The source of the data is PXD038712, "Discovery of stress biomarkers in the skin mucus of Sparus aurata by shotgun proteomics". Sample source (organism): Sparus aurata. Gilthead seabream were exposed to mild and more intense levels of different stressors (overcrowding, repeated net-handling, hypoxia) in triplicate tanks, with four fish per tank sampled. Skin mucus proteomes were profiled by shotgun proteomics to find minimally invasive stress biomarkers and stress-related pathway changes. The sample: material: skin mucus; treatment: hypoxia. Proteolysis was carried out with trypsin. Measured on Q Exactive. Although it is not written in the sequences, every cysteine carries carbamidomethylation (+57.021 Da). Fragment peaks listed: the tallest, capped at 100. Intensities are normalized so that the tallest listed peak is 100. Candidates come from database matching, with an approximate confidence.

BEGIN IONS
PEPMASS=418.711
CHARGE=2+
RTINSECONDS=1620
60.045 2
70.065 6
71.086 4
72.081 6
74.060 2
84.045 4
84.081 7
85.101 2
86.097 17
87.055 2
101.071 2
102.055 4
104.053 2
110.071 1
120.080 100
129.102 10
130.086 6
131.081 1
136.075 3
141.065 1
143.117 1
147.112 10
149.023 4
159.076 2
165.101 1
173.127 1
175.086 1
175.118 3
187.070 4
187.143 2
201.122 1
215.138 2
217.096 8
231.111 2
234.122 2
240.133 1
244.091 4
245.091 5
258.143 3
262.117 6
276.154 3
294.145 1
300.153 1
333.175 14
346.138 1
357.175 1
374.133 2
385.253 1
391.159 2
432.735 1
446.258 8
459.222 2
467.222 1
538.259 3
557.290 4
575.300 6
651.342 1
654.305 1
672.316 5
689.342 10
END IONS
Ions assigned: 147.11 (y1 +K); 276.15 (y2 +E); 333.18 (y3 +G); 446.26 (y4 +L); 575.30 (y5 +E); 689.34 (y6 +N); 262.12 (b2 +FN); 391.16 (b3 +E); 129.10 (y1-H2O); 130.09 (y1-NH3); 258.14 (y2-H2O); 557.29 (y5-H2O); 672.32 (y6-NH3); 245.09 (b2-NH3); 374.13 (b3-NH3); 234.12 (a2); 244.09 (NE internal); 357.18 (NEL internal); 84.05 (immonium E-H2O); 84.08 (immonium K-NH3); 86.10 (immonium L/I); 87.06 (immonium N); 102.06 (immonium E); 120.08 (immonium F)
Best hit: FNELGEK
ID confidence: 0.98
Modifications: none
Elemental formula: C37H57N9O13
Backbone bonds with an ion: 6 of 6
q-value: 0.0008
Organism: Sparus aurata
Precursor neutral mass: 835.407 Da
Stretches of unproven order: none
Likely also present: ADLAYER (2+), giving 175.12 (y1); 187.07 (b2); 300.15 (b3); 467.22 (y3); 538.26 (y4); 651.34 (y5)